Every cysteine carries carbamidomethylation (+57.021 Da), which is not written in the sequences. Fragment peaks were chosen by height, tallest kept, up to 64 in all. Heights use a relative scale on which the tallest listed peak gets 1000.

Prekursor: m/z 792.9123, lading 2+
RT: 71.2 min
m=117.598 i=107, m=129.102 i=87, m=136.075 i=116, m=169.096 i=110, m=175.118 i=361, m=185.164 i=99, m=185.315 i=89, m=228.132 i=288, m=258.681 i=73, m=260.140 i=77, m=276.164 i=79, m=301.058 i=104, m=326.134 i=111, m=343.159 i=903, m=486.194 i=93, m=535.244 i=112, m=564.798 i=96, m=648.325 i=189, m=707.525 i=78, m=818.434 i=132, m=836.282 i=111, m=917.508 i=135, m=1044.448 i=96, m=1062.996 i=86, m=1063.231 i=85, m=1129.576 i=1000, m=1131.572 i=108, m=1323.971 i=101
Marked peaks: 175.118 [y1 +R], 535.244 [y5], 648.325 [y6 +L], 818.434 [y8 +AV], 1129.576 [y11 +PDV], 228.132 [b2 +LN], 343.159 [b3 +D], 326.134 [b3-NH3]
Proposed peptides:
#1 LNDLPDVAVLSASDR, confident, 99%
Monoisotopic mass: 1583.8155 Da | Error: -3.4 ppm | Matched intensity: 62% | Bonds covered: 7 of 14 | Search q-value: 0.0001 | Protein: Malate dehydrogenase (Oxaloacetate-decarboxylating) (maeA, A0A0K2GC35) | Protein's organism: Nitrospira moscoviensis | Precursor neutral mass: 1583.810 Da

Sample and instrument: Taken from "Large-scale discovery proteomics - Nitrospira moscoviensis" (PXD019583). The sample material stems from Nitrospira moscoviensis. Conditions of this sample: run type: fraction series; strain: M-1; genome: NZ_CP011801.1; material: cells; medium: NOB mineral salts medium with nitrite; setting: membrane bioreactor, steady state; extract: soluble protein fraction, high pH reversed-phase fractionated; fraction: high pH fraction 4. The proteins underwent trypsin digestion. The peptides were measured on Q Exactive.